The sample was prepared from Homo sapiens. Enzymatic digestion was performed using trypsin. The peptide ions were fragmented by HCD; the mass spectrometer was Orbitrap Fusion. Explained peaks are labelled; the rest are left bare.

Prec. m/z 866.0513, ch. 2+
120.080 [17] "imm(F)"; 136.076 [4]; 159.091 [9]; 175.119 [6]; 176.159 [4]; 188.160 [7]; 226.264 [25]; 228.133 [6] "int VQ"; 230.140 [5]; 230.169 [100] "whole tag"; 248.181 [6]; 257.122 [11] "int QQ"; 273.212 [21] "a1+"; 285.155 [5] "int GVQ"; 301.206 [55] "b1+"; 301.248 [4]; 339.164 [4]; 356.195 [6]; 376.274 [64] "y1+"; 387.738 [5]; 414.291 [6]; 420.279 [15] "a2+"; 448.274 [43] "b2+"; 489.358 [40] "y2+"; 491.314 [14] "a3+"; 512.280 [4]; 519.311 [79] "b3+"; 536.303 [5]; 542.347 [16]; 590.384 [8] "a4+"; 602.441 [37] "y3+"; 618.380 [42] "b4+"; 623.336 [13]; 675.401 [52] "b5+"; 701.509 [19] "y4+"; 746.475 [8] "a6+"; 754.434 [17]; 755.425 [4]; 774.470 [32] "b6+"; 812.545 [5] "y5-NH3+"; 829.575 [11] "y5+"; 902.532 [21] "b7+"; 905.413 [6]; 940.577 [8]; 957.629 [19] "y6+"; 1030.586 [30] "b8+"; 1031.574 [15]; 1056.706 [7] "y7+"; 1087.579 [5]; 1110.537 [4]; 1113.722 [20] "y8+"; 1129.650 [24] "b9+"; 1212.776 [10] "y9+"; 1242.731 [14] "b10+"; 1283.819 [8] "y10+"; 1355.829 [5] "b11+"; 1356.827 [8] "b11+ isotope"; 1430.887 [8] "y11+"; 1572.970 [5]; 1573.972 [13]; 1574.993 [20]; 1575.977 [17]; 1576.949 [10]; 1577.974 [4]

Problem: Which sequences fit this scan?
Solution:
1. (tmt)-AFAVGVQQVLLK(tmt): 99%

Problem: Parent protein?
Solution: Importin-7 (IPO7, O95373), residues 295 to 306.

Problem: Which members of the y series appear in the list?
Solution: y1, y2, y3, y4, y5, y6, y7, y8, y9, y10 and y11.

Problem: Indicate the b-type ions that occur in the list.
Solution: b1, b2, b3, b4, b5, b6, b7, b8, b9, b10 and b11.

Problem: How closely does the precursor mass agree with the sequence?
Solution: Compared with the calculated m/z (866.0503), the error amounts to +1.2 ppm.